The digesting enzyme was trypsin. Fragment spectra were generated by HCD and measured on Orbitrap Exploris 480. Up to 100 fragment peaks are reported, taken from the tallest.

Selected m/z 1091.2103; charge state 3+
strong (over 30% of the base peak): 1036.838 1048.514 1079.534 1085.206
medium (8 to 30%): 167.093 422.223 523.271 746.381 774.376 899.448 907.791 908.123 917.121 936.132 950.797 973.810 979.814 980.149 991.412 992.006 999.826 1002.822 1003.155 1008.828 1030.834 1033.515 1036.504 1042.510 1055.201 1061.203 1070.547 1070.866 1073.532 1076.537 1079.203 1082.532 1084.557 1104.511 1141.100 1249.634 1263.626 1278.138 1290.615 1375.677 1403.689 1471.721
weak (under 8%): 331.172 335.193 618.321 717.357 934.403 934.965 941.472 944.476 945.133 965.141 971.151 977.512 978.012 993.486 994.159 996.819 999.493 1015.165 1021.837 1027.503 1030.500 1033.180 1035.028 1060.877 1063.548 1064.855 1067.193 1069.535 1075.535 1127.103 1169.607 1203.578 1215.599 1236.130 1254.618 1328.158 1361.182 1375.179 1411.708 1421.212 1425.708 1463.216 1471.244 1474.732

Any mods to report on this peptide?
Yes (carbamidomethylation on C23 and carbamidomethylation on H25).

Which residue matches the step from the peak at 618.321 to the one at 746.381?
A residue mass of 128.059, that of glutamine (Q), matches the observed gap of 128.060.

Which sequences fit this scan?
SSRTSVQPTFTASQYRALSVLGC(cam)GH(cam)TSSTK [0.90]

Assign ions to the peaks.
m/z 1085.206: prec-H2O+++
m/z 1278.138: b24++
m/z 1263.626: b12
m/z 991.412: y9
m/z 1375.677: b25++ isotope
m/z 422.223: y4
m/z 1141.100: b21++
m/z 746.381: b7
m/z 1084.557: b20++
m/z 523.271: y5
m/z 1104.511: y10
m/z 1082.532: y20-NH3++
m/z 899.448: b16++
m/z 774.376: y7
m/z 1290.615: y12
m/z 1403.689: y13
m/z 1249.634: b23++
m/z 1073.532: b10-H2O
m/z 1375.179: b25++
m/z 331.172: b3
m/z 717.357: y6
m/z 1471.244: y27++
m/z 1035.028: b19++
m/z 934.965: b17++
m/z 1169.607: b22++
m/z 1474.732: y14
m/z 934.403: y8
m/z 1425.708: b26++
m/z 1203.578: y11
m/z 1411.708: y26-H2O++
m/z 618.321: b6
m/z 944.476: b9
m/z 1254.618: y23-H2O++
m/z 335.193: y3

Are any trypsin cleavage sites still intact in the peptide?
Missed cleavages: 2; C-terminal to R3 and R16.

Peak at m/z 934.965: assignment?
Ion: b17++. m/z: 934.965. Corresponds to the first 17 residues (SSRTSVQPTFTASQYRA), charge 2+.

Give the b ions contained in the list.
b3, b6, b7, b9, b12, b16, b17, b19, b20, b21, b22, b23, b24, b25 and b26.

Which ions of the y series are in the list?
y3, y4, y5, y6, y7, y8, y9, y10, y11, y12, y13, y14 and y27.